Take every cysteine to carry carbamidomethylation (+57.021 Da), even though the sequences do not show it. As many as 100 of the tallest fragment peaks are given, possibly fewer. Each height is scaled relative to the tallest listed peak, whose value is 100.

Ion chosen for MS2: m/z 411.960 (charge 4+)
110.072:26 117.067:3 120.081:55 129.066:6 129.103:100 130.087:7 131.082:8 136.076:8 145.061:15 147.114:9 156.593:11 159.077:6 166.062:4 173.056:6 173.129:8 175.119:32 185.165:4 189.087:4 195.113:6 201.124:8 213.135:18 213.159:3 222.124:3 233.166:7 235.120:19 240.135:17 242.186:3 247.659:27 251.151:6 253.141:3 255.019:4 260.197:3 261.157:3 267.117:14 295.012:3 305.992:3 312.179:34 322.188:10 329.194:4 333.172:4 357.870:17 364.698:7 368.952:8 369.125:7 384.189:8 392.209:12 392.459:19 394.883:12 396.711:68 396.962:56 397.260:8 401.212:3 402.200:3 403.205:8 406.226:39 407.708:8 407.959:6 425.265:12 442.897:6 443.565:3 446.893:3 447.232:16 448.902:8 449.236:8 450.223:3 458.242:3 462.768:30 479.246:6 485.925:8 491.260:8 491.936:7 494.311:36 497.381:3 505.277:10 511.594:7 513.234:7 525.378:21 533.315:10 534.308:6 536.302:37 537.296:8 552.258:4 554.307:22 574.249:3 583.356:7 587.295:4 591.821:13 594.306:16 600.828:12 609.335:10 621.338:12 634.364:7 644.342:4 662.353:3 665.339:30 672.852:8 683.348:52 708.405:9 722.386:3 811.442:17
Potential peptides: {"[Carbamyl]-EKGSEFLKEELHR": "90%"}
Intensity explained: 41%; From protein: Guanine nucleotide exchange factor for Rab-3A (RAB3IL1, Q8TBN0); Species: Homo sapiens; Neutral mass: 1643.811 Da; Residues the ladder does not order: none
Interpreted peaks: 110.07 -> H immonium, 120.08 -> F immonium, 145.06 -> a1, 156.59 -> y2^2, 173.06 -> b1, 175.12 -> y1, 213.14 -> y3^2, 312.18 -> y2, 333.17 -> y5-18^2, 357.87 -> y8^3, 368.95 -> y12^4, 402.20 -> internal-KGSE, 406.23 -> y6^2, 407.71 -> precursor-17^4, 407.96 -> precursor-17^4+i, 425.27 -> y3, 448.90 -> y11^3, 449.24 -> y11^3+i, 462.77 -> y7^2, 536.30 -> y8^2, 554.31 -> y4, 574.25 -> b5, 591.82 -> y9-18^2, 600.83 -> y9^2, 644.34 -> y10^2, 665.34 -> y5-18, 672.85 -> y11^2, 683.35 -> y5, 811.44 -> y6

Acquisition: Sample: Homo sapiens. The sample was digested using trypsin. The fragments were produced by HCD.